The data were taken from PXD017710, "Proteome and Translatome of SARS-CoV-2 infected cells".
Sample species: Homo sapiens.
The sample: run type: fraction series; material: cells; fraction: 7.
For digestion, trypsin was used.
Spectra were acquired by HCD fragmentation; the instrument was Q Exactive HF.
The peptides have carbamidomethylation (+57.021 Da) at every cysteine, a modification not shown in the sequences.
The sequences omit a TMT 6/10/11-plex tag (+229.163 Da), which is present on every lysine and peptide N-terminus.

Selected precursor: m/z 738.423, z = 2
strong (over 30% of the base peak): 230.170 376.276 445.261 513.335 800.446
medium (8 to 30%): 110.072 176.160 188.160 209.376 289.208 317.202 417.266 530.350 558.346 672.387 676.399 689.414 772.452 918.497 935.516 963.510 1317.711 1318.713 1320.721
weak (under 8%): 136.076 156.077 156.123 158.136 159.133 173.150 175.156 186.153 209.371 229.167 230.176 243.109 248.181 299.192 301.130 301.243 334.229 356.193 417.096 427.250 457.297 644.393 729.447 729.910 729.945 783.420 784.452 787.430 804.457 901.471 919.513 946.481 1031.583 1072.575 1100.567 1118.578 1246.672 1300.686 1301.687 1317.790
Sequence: SQLNQYHK (99%)
Modifications: only the fixed ones
Molecular formula: C60[13C]8H108N16[15N]2O18
Share of listed intensity explained: 74%
Backbone bonds with an ion: 7 of 7
Protein: Protein POF1B (POF1B, Q8WVV4)
Location: 480-487
Measured neutral mass: 1474.831 Da
Peak labels: imm. H 110.072; imm. Y 136.076; intact tag 230.170; internal-NQ 243.109; a1 289.208; internal-YH 301.130; b1 317.202; internal-QLN 356.193; y1 376.276; a2 417.266; b2-H2O 427.250; b2 445.261; y2 513.335; a3 530.350; b3 558.346; a4 644.393; b4 672.387; y3 676.399; parent-NH3^2+ 729.910; a5 772.452; b5-NH3 783.420; y4-NH3 787.430; b5 800.446; y4 804.457; y5-NH3 901.471; y5 918.497; a6 935.516; b6-NH3 946.481; b6 963.510; y6 1031.583; a7 1072.575; b7 1100.567